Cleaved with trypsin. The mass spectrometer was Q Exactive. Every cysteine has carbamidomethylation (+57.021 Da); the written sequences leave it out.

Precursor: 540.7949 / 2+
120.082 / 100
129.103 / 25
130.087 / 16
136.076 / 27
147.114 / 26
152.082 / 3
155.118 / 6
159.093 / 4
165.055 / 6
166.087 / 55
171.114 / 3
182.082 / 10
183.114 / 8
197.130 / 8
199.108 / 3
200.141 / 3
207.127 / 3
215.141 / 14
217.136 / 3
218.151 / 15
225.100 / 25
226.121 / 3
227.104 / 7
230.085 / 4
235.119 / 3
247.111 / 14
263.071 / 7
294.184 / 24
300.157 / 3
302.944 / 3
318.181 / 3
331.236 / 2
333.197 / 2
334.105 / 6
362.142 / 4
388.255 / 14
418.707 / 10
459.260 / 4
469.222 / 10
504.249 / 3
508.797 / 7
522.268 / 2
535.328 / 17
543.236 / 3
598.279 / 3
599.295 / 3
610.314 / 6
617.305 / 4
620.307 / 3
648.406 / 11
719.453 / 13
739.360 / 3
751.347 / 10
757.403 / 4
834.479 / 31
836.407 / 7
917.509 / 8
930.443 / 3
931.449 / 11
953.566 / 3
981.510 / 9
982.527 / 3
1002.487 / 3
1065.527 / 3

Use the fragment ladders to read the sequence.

The neutral mass is 1079.575 Da for the 2+ precursor at m/z 540.7949.

Series: y; read from: C-terminus; start: water plus a proton (19.018):
y1 147.114: +128.096 = K
y2 218.151: +71.037 = A
y3 331.236: +113.085 = L/I
y4 388.255: +57.019 = G
y5 535.328: +147.073 = F
y6 648.406: +113.078 = L/I
y7 719.453: +71.047 = A
y8 834.479: +115.026 = D
y9 981.510: +147.031 = M(+15.99)
Whole peptide (MH+) minus the last y ion: 99.07 = V

b ions in order from the N-terminus, measured from a proton (1.007):
b2 247.111: +246.104 = a gap consistent with M(+15.99) + V
b3 362.142: +115.031 = D

Match: VM[+15.9949]DALFGLAK, calculated mass 1079.569 Da. These steps cannot tell L from I.

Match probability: 0.99
Annotated peaks:
mz,ion
120.082,imm(F)
129.103,y1-H2O+
130.087,y1-NH3+
147.114,y1+
171.114,internal-GL
183.114,b2-CH4SO+
200.141,y2-H2O+
218.151,y2+
247.111,b2+
263.071,internal-M[+15.9949]D
300.157,internal-DAL
318.181,internal-LFG
331.236,y3+
362.142,b3+
388.255,y4+
508.797,precursor-CH4SO++
535.328,y5+
648.406,y6+
719.453,y7+
834.479,y8+
917.509,y9-CH4SO+
981.510,y9+